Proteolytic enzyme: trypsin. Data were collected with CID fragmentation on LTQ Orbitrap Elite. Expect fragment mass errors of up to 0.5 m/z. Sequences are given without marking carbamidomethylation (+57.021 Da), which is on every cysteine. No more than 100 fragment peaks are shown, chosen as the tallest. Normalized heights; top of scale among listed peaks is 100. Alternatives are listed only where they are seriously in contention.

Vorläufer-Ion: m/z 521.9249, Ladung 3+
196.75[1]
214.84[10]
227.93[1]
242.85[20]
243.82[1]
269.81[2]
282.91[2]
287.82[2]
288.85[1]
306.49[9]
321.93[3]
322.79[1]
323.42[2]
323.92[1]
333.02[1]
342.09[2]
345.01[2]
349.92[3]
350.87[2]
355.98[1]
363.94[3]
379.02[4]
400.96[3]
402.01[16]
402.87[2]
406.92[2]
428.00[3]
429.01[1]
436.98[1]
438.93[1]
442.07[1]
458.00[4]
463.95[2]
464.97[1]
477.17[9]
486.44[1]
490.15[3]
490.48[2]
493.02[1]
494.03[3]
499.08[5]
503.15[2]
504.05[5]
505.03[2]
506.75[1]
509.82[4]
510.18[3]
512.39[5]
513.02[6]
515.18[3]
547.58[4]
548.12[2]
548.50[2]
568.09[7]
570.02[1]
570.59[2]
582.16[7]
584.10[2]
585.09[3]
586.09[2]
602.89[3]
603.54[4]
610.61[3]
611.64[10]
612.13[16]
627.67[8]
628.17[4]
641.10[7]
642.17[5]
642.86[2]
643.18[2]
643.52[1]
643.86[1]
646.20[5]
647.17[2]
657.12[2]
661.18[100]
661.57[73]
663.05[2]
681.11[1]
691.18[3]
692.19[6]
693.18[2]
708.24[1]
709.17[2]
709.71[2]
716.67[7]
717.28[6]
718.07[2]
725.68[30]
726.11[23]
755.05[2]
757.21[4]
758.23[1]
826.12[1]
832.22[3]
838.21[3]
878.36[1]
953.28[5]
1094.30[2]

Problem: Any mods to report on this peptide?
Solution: No, nothing to report.

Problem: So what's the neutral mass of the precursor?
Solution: With 1.00728 as the proton mass, (m/z − 1.00728) × 3 = 1562.753 Da.

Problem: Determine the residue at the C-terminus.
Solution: The residue is lysine (K).

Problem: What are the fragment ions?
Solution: 214.84 [y4++ or a2], 242.85 [b2], 428.00 [y4], 490.15 [y8++], 499.08 [y5], 547.58 [y9++], 568.09 [b5-NH3], 585.09 [b5], 611.64 [y10++], 646.20 [y6], 647.17 [y6 M+1], 661.18 [y11++], 709.17 [b12++], 725.68 [y12++], 832.22 [y7], 1094.30 [y9]

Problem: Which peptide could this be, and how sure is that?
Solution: IEVQDFWFASGHK, secure

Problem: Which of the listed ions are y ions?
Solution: y4, y5, y6, y7, y8, y9, y10, y11 and y12.

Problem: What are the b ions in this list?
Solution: b2, b5 and b12.

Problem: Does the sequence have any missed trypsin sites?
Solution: Zero missed sites.

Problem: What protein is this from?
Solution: Oxidoreductase (A4A59_16445, A0A154IL89, Rhizobium leguminosarum), residues 257 to 269; the same sequence is also encoded elsewhere (other genes: 16).